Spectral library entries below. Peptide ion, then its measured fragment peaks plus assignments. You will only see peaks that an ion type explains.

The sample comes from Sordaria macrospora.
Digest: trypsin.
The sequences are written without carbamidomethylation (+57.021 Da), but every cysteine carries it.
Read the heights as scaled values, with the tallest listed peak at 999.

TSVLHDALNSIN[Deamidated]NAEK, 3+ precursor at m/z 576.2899
129.10 999 y1-H2O
130.09 218 y1-NH3
147.11 390 y1
157.13 136 int. AL-CO
161.09 316 a2
173.09 105 int. AE-CO
173.13 270 int. SI-CO
185.13 97 int. AL
189.09 276 b2
200.14 67 int. LN-CO
201.09 105 int. AE
201.12 158 int. SI
228.13 118 int. LN
230.08 186 int. N[Deamidated]N
251.15 112 int. LH
253.09 139 int. HD
258.14 180 y2-H2O
270.14 216 b3-H2O
276.15 186 y2
301.11 176 int. N[Deamidated]NA
324.13 100 int. HDA
347.19 357 y3
430.15 168 int. N[Deamidated]NAE
437.21 151 int. LHDA
443.22 61 y4-H2O
444.21 97 y4-NH3
461.23 625 y4
558.25 825 y5-H2O
635.31 73 b6-H2O
653.33 236 b6
655.31 98 y12-NH3^2
689.35 592 y6
706.35 233 b7-H2O
724.36 827 b7
776.38 562 y7
804.89 60 y15-NH3^2
819.42 186 b8-H2O
837.45 578 b8
872.41 77 y8-H2O
873.39 103 y8-NH3
890.42 377 y8
951.48 217 b9
1020.51 288 b10-H2O
1038.52 313 b10
1074.52 69 y10
1189.56 81 y11
1326.63 122 y12
How sure: 95%

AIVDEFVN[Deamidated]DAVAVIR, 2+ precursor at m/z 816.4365
120.08 36 immonium F
157.13 229 a2
175.12 73 y1
185.13 313 b2
187.11 22 int. VD-CO
215.10 82 int. VD
245.08 74 int. DE
277.12 28 int. EF
284.20 57 b3
288.20 54 y2
328.19 21 int. IVD
344.14 115 int. VDE
376.19 10 int. EFV
387.27 22 y3
392.14 87 int. DEF
399.22 53 b4
458.31 93 y4
491.21 73 int. VDEF
500.27 44 a5
528.27 54 b5
557.38 45 y5
628.42 229 y6
675.33 47 b6
743.44 239 y7
840.46 12 y8-H2O
841.43 17 y8-NH3
858.47 999 y8
957.53 647 y9
1104.60 432 y10
1215.62 43 y11-H2O
1233.65 163 y11
1331.65 11 y12-NH3
1348.67 332 y12
1447.74 117 y13
How sure: 99%

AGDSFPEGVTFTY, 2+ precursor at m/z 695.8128
101.07 37 a2
120.08 637 immonium F
129.07 128 b2
136.08 536 immonium Y
182.08 999 y1
199.11 70 int. PE-CO
203.07 44 int. DS
207.11 129 int. SF-CO
217.10 40 int. SF-H2O
221.13 288 int. TF-CO
227.10 249 int. PE
231.11 114 int. TF-H2O
235.11 123 int. SF
240.13 73 int. GVT-H2O
242.08 71 int. GDS-H2O
244.09 210 b3
249.12 322 int. TF
258.15 44 int. GVT
260.09 69 int. GDS
265.12 166 y2-H2O
283.13 957 y2
284.12 199 int. PEG
303.13 22 a4
313.11 127 b4-H2O
331.13 132 b4
332.16 34 int. SFP
350.17 82 int. TFT
374.17 18 int. FPE
383.19 390 int. PEGV
407.16 22 int. GDSF
412.18 95 y3-H2O
430.19 28 y3
450.20 142 a5
460.18 197 b5-H2O
478.19 183 b5
484.24 210 int. PEGVT
513.23 125 y4-H2O
631.31 120 int. PEGVTF
669.32 37 y6-H2O
842.37 39 b9-H2O
895.42 175 y8-H2O
913.43 207 y8
943.41 106 b10-H2O
961.43 39 b10
How sure: 99%

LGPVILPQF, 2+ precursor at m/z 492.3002
70.06 862 immonium P
72.08 136 immonium V
84.04 94 immonium Q-NH3
86.10 660 immonium L/I
101.07 277 immonium Q
120.08 558 immonium F
166.09 482 y1
254.15 218 int. GPV
268.17 95 b3
276.13 261 y2-H2O
277.12 239 y2-NH3
294.14 62 y2
310.21 203 int. PVI
339.20 67 int. LPQ
339.24 500 a4
367.23 597 b4
374.17 379 y3-NH3
391.20 999 y3
423.30 111 int. PVIL
452.32 405 a5
480.32 406 b5
504.29 388 y4
565.41 96 a6
593.40 137 b6
How sure: 99%